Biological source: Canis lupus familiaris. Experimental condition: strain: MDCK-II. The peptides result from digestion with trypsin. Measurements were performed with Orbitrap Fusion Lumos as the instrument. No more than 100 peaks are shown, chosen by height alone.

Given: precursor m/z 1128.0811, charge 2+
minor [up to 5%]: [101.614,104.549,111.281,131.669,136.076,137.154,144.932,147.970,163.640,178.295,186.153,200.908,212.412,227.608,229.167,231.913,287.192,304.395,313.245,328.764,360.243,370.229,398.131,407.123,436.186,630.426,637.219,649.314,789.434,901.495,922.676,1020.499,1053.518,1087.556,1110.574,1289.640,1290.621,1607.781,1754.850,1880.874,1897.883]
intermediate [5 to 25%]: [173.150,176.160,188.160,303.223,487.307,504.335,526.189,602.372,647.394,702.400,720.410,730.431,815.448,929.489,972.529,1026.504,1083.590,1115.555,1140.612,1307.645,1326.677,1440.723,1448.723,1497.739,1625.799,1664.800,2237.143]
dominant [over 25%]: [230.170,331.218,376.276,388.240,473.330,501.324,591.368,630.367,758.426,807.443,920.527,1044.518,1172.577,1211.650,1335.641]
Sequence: [TMT6plex]-TGIEQGNDAGYLSESQK[TMT6plex], probability 99%
Share of listed intensity explained: 86%
Protein match: Trifunctional enzyme subunit alpha, mitochondrial (HADHA, A0A8C0RD03)
Taxon: Canis lupus
Order not shown by the fragments: none
Fragment annotation: 230.170 intact tag, 1044.518 b8+, 591.368 y3+, 807.443 y5+, 388.240 b2+, 630.367 b4+, 1211.650 y9+, 376.276 y1+, 473.330 a3+, 501.324 b3+, 758.426 b5+, 1172.577 b10+, 920.527 y6+, 1335.641 b11+, 331.218 b1+, 1140.612 y8+, 1115.555 b9+, 504.335 y2+, 720.410 y4+, 815.448 b6+, 1307.645 a11+, 929.489 b7+, 602.372 a4+, 1497.739 y12+, 303.223 a1+, 730.431 a5+, 1083.590 y7+, 1326.677 y10+, 1448.723 b12+, 1625.799 y13+, 1440.723 y11+, 1664.800 b14+, 1026.504 b8-H2O+, 702.400 y4-H2O+, 487.307 y2-NH3+, 1754.850 y14+, 901.495 a7+, 360.243 a2+, 1607.781 y13-H2O+, 789.434 y5-H2O+, 1087.556 a9+, 370.229 b2-H2O+, 136.076 immonium Y